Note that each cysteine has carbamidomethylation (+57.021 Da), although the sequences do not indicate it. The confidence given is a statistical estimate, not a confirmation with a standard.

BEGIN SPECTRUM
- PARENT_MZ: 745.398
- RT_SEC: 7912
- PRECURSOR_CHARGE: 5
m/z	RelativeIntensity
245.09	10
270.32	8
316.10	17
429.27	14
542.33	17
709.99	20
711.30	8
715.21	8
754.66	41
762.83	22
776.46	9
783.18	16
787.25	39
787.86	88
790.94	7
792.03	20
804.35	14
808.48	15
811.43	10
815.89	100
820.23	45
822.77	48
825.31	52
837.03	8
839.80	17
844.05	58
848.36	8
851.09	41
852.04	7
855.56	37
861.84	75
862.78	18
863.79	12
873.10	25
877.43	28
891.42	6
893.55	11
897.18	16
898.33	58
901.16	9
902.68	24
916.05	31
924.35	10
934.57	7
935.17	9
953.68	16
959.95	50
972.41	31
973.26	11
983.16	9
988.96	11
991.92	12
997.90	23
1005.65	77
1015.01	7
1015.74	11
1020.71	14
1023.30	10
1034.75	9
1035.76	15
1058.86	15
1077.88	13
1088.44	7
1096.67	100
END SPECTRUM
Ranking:
* DEALLPDLNNAREISRHIVFAVLKQAVSEGMSTV (very likely)
Modified residues: none
Calculated monoisotopic mass: 3721.9461 Da
Protein match: NAD-dependent malic enzyme (mae2, P40375)
Location: 506-539
Protein's organism: Schizosaccharomyces pombe
Stretches of unproven order: D1-E2, P6-I14, S15-A26, S28-G30, M31-V34
Matched peaks: 245.09: b2+; 316.10: b3+; 429.27: b4+; 542.33: b5+; 783.18: b14++; 972.41: b26+++; 1005.65: b27+++; 1020.71: b18-H2O++; 1096.67: b30+++

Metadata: Source species: Schizosaccharomyces pombe OY26. The protein sample was treated with Asp-N for digestion. The peptide ions were fragmented by CID; the mass spectrometer was LTQ Orbitrap Elite. Expect fragment mass errors of up to 0.5 m/z.